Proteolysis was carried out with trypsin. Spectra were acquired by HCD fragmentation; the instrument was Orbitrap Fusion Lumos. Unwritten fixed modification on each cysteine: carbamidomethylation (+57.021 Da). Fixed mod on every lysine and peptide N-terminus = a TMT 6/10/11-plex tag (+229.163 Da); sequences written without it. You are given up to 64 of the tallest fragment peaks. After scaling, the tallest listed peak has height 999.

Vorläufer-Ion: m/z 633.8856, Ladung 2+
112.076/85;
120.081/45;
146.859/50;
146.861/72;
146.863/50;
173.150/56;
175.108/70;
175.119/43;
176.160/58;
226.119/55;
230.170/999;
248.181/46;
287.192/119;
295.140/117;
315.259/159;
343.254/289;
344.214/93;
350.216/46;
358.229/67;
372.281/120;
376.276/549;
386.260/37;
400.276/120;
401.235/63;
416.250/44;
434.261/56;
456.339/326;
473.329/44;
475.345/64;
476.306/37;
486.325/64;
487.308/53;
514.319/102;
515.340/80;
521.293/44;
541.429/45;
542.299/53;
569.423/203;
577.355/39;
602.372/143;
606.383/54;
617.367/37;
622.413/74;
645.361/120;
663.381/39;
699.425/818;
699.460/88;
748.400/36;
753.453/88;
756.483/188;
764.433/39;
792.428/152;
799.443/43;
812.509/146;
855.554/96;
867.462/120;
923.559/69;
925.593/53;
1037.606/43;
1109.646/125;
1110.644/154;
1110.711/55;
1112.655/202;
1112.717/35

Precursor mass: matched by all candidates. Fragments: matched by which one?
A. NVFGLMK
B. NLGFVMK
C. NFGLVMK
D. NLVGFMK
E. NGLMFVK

E fits best. Matching b and y ions: 3 for A, 6 for B, 4 for C, 3 for D and 10 for E.

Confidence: secure, 99%
Peak annotations:
- 120.081: immonium F
- 230.170: tag ion
- 344.214: b1
- 376.276: y1
- 401.235: b2
- 475.345: y2
- 486.325: a3
- 514.319: b3
- 617.367: a4
- 622.413: y3
- 645.361: b4
- 753.453: y4
- 764.433: a5
- 792.428: b5
- 923.559: y6